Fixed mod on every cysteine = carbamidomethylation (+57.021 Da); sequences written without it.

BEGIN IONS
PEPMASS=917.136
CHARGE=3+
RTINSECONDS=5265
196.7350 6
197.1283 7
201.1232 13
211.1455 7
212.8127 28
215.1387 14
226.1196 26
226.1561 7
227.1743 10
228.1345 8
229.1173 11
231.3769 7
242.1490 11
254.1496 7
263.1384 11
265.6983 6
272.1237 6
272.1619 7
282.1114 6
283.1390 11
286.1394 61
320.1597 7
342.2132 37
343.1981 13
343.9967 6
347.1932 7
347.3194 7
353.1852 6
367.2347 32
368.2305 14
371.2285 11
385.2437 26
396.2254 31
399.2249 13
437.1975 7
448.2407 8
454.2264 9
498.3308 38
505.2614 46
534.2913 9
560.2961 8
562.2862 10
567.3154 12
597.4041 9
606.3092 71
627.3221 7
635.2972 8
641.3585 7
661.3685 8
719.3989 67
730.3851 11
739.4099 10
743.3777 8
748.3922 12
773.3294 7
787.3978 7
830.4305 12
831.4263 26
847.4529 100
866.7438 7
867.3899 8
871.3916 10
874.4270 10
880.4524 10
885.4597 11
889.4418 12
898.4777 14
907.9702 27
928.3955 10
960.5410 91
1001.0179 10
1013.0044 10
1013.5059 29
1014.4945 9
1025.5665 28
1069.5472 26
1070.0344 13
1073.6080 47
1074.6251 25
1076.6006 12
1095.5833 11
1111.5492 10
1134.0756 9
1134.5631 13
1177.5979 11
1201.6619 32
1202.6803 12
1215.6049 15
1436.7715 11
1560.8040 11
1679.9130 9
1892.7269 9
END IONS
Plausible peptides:
1) GIDIYSVGIGDVDDQQLIQITGTAEK isolated at M+1 | 90%
Mods: none
Calculated monoisotopic mass: 2747.3865 Da
Share of listed intensity explained: 44%
Cleavages seen: 13 of 25
Organism: Homo sapiens
Stretches of unproven order: G1-D3, S6-V7, G8-Q15, A24-K26
Annotation:
y3: 347.1932
y4: 448.2407
y5: 505.2614
y6: 606.3092
y7: 719.3989
y8: 847.4529
y9: 960.5410
y10: 1073.6080
y11: 1201.6619
y19^2: 1001.0179
b3: 286.1394
b4: 399.2249
b5: 562.2862
b7: 748.3922
y8-17: 830.4305
b7-18: 730.3851
b8-18: 787.3978
a4: 371.2285
a5: 534.2913
internal GIG: 228.1345
internal ITG-18: 254.1496
internal GDV: 272.1237
internal ITG: 272.1619
internal QIT: 343.1981
y8-17 13C: 831.4263

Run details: Sampled organism(s): Homo sapiens. Sample details: material: lung tissue; clinical group: adjacent non-malignant lung tissue; method: nanoLC-MS/MS, Q Exactive Plus, data-dependent, label-free. Cleavage enzyme: trypsin. The fragments were produced by HCD.